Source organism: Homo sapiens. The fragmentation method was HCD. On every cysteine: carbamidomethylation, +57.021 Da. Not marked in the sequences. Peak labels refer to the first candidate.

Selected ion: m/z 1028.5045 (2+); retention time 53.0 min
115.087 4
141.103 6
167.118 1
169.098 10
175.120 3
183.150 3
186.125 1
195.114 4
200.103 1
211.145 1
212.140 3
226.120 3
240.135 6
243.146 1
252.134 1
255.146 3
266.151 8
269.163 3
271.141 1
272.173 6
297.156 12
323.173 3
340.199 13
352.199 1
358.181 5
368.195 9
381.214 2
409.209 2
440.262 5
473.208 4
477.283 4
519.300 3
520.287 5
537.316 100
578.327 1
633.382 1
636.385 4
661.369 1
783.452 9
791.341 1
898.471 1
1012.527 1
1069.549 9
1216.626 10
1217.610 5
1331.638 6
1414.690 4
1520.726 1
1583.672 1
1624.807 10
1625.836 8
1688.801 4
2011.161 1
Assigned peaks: 175.120 is y1 | 272.173 is y2 | 440.262 is y4 | 537.316 is y5 | 636.385 is y6 | 783.452 is y7 | 898.471 is y8 | 1012.527 is y9 | 1069.549 is y10 | 1216.626 is y11 | 1331.638 is y12 | 1688.801 is y15 | 169.098 is b2 | 240.135 is b3 | 297.156 is b4 | 368.195 is b5 | 578.327 is b7 | 255.146 is y2-NH3 | 520.287 is y5-NH3 | 661.369 is b8-CH4SO | 141.103 is a2 | 212.140 is a3 | 269.163 is a4 | 340.199 is a5 | 167.118 is int. PP-CO | 183.150 is int. PL-CO | 195.114 is int. PP | 200.103 is int. AAG | 211.145 is int. PL | 226.120 is int. GAP | 266.151 is int. PPA | 271.141 is int. AAGA | 358.181 is int. PLM(+15.99) | 473.208 is int. PLM(+15.99)D
Peptide: PAAGAPLM(+15.99)DFGNDFVPPAPR
Estimated probability: 99%
Close rivals: nothing close
PTMs: oxidation on M8 | Chemical formula: C93H138N24O27S | Theoretical neutral mass: 2054.9884 Da | Explained intensity: 83% | Bond coverage: 16 of 19 | Species: Homo sapiens | Stretches of unproven order: P1-A2, P6-L7, P17-A18